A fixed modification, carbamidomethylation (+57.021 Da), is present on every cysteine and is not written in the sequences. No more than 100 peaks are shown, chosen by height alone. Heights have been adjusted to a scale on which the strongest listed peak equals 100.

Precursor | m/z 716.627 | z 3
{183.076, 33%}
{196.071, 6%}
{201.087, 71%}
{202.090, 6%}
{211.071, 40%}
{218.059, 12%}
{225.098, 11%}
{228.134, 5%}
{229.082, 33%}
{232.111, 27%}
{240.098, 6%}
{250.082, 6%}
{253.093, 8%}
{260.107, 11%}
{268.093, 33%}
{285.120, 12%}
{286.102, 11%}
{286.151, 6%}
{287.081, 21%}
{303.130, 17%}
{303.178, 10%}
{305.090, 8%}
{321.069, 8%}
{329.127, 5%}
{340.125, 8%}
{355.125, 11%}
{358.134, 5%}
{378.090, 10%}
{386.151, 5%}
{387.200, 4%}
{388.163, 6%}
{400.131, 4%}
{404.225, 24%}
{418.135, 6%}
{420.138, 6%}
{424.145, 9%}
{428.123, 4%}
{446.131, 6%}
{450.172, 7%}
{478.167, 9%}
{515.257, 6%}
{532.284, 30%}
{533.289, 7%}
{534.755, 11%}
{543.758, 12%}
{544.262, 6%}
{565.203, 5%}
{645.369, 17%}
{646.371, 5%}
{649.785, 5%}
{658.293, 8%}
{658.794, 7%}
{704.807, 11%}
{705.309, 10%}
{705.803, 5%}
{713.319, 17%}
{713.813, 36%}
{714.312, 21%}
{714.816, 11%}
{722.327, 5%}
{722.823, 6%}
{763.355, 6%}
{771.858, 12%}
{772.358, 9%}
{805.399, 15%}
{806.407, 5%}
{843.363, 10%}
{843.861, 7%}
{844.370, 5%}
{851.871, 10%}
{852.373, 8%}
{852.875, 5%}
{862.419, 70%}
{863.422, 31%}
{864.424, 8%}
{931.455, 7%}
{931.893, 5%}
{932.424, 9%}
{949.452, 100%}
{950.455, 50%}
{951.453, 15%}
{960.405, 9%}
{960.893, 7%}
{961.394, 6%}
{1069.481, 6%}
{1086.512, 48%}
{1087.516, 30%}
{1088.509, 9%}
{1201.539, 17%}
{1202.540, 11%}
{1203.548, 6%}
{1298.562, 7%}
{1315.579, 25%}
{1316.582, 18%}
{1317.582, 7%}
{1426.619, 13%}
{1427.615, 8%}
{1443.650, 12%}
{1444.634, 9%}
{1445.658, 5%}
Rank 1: [Delta:H(2)C(2)]-DSGCCVQNDHSGCIQTQR
Assignment confidence: fairly confident
Modified residues: an acetaldehyde adduct on the N-terminus; Calculated mass: 2146.8579 Da; Share of listed intensity explained: 85%; Cleavages seen: 15 of 17; Protein: Inactive rhomboid protein 2 (RHBDF2, Q6PJF5); Position in protein: 496-513; Protein's organism: Homo sapiens; Neutral mass: 2146.859 Da; Residues the ladder does not order: D1-S2, Q17-R18
Fragment matches:
* 201.087 = a2
* 202.090 = a2 13C
* 211.071 = b2-H2O
* 218.059 = internal GC
* 225.098 = internal HS
* 228.134 = internal VQ
* 229.082 = b2
* 232.111 = internal CV-CO
* 253.093 = internal DH
* 260.107 = internal CV
* 268.093 = b3-H2O
* 286.102 = b3
* 286.151 = y2-NH3
* 287.081 = internal SGC-H2O
* 303.178 = y2
* 305.090 = internal SGC
* 321.069 = internal CC
* 340.125 = internal DHS
* 358.134 = internal QND
* 378.090 = internal GCC
* 387.200 = y3-NH3
* 388.163 = internal CVQ
* 404.225 = y3
* 420.138 = internal CCV
* 428.123 = b4-H2O
* 446.131 = b4
* 515.257 = y4-NH3
* 532.284 = y4
* 533.289 = y4 13C
* 534.755 = y9-H2O^2
* 543.758 = y9^2
* 544.262 = y9^2 13C
* 645.369 = y5
* 646.371 = y5 13C
* 649.785 = y11-NH3^2
* 658.293 = y11^2
* 658.794 = y11^2 13C
* 713.319 = y12-H2O^2
* 713.813 = y12-NH3^2
* 714.312 = y12-NH3^2 13C
* 714.816 = y12-NH3^2 13C2
* 722.327 = y12^2
* 722.823 = y12^2 13C
* 771.858 = y13^2
* 772.358 = y13^2 13C
* 805.399 = y6
* 806.407 = y6 13C
* 843.363 = y14-NH3^2
* 843.861 = y14-NH3^2 13C
* 844.370 = y14-NH3^2 13C2
* 851.871 = y14^2
* 852.373 = y14^2 13C
* 852.875 = y14^2 13C2
* 862.419 = y7
* 863.422 = y7 13C
* 864.424 = y7 13C2
* 931.893 = y15^2
* 932.424 = y8-NH3
* 949.452 = y8
* 950.455 = y8 13C
* 951.453 = y8 13C2
* 960.405 = y16^2
* 1069.481 = y9-NH3
* 1086.512 = y9
* 1087.516 = y9 13C
* 1201.539 = y10
* 1202.540 = y10 13C
* 1203.548 = y10 13C2
* 1298.562 = y11-NH3
* 1315.579 = y11
* 1316.582 = y11 13C
* 1317.582 = y11 13C2
* 1426.619 = y12-NH3
* 1427.615 = y12-NH3 13C
* 1443.650 = y12

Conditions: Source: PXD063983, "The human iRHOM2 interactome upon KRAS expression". This one is from Homo sapiens. Experimental condition: material: cells (anti-HA immunoprecipitate); genotype: HA-iRhom2 wild type; treatment: KRAS G12V expression; medium: DMEM high glucose with 10% FBS; extract: anti-HA pull-down, on-bead tryptic digest. Proteins were proteolysed with trypsin. Acquisition: HCD on Q Exactive.